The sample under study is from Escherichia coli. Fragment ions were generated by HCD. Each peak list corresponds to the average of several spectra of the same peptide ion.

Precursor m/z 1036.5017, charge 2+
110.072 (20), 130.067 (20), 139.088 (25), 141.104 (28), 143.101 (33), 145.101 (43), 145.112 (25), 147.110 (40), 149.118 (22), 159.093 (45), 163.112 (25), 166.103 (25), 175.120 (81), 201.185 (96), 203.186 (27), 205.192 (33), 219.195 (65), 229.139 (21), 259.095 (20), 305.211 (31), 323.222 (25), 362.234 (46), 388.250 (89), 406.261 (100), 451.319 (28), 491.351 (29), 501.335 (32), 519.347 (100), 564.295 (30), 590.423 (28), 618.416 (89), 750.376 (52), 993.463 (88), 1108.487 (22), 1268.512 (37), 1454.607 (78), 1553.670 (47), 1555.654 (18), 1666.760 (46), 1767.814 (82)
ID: (+304.21)-TLVWC(+57.02)DNEWGFANR - high
Chemical formula: C86[13C]7H134N25[15N]O26S
Backbone bonds with an ion: 9 of 13
Source protein: D-erythrose-4-phosphate dehydrogenase (epd, P0A9B6)
Position in protein: 312-325
Annotated peaks: 519.347 [b2]; 406.261 [b1]; 618.416 [b3]; 993.463 [y8]; 175.120 [y1]; 1454.607 [y11]; 750.376 [y6]; 1553.670 [y12]; 1666.760 [y13]; 159.093 [imm. W]; 1268.512 [y10]; 501.335 [b2-H2O]; 305.211 [intact tag]; 564.295 [y5]; 491.351 [a2]; 590.423 [a3]; 1108.487 [y9]